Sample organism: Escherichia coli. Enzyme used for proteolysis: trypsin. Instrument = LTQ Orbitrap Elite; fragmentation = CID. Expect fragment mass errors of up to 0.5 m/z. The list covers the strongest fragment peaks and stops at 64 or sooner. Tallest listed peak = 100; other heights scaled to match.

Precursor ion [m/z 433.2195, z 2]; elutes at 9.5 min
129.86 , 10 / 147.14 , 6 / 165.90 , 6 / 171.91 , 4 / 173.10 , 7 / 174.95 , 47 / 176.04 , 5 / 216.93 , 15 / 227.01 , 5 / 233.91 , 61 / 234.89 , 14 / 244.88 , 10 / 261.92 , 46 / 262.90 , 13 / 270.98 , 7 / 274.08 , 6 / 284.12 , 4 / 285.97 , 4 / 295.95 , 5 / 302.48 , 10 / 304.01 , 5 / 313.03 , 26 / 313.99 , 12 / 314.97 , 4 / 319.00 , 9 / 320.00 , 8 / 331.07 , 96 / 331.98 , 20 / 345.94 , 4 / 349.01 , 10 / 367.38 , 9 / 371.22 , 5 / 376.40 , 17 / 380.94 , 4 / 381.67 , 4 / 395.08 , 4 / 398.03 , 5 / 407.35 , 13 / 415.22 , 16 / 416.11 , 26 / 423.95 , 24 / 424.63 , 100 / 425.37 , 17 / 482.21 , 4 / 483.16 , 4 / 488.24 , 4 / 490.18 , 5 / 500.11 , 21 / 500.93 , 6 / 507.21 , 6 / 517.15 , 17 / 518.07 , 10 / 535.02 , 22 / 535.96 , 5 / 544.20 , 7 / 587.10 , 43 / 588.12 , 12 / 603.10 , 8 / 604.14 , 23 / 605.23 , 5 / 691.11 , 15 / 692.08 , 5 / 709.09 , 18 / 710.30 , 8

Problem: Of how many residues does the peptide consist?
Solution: It has 7 residues.

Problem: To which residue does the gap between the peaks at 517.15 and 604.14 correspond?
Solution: Observed 86.99, residue mass 87.03, matched to serine (S).

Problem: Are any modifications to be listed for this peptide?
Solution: No modifications to list.

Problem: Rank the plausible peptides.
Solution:
#1 NFSGERR (90%)

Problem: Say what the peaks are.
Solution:
y2 331.07
a2 233.91
y1 174.95
b2 261.92
y5-NH3 587.10
y2-H2O 313.03
p-H2O 2+ 423.95
y5 604.14
b5 535.02
y4-NH3 500.11
y4 517.15
b6 691.11
y5-NH3 M+1 588.12
y5 2+ 302.48
b2-NH3 244.88
b3 349.01
y4-NH3 M+1 500.93
y5 M+1 605.23
b6 M+1 692.08
b5 M+1 535.96

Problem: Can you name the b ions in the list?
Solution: b2, b3, b5 and b6.

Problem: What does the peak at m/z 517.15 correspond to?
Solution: That peak, m/z 517.15, is y4: the last 4 residues (GERR), charge 1+.

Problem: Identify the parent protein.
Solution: ATP-dependent RNA helicase DeaD (deaD, Q8XA87), residues 588 to 594.